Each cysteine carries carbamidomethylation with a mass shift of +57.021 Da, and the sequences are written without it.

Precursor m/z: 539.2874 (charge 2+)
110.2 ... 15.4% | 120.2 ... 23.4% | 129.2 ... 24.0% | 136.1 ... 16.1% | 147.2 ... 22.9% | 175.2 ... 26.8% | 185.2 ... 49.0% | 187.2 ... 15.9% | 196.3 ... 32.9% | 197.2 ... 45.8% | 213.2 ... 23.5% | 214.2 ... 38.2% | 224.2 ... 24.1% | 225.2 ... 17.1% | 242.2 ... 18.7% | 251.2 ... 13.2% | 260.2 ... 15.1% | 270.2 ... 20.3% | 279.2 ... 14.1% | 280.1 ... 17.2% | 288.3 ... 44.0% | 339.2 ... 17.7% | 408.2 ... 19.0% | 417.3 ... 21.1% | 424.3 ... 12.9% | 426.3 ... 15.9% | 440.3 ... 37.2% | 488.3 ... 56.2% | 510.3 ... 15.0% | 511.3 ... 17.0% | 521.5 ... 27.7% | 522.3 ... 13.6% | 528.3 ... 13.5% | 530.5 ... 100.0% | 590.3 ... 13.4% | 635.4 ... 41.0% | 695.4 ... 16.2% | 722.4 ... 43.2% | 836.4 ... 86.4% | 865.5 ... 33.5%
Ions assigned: y1 = 175.2, y2 = 288.3, y3 = 417.3, y4 = 488.3, y5 = 635.4, y6 = 722.4, y7 = 836.4, b2 = 242.2, b5 = 590.3, y2-18 = 270.2, b2-18 = 224.2, b3-17 = 339.2, b4-17 = 426.3, a2 = 214.2, prec-18^2 = 530.5, immonium F = 120.2
Candidates: {"QLNSFAELR": "99%"}
Modifications: none
Monoisotopic mass: 1076.5615 Da
Precursor mass error: -1.1 ppm
Intensity explained: 53%
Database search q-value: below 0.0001
Observed mass: 1076.560 Da

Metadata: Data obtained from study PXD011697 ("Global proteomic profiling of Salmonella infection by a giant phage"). Species: Salmonella phage SPN3US. Sample conditions: material: cells; medium: M9CA medium with glucose. Protein cleavage by trypsin. Instrument | Orbitrap Fusion Lumos. Fragment tolerance: 0.5 m/z.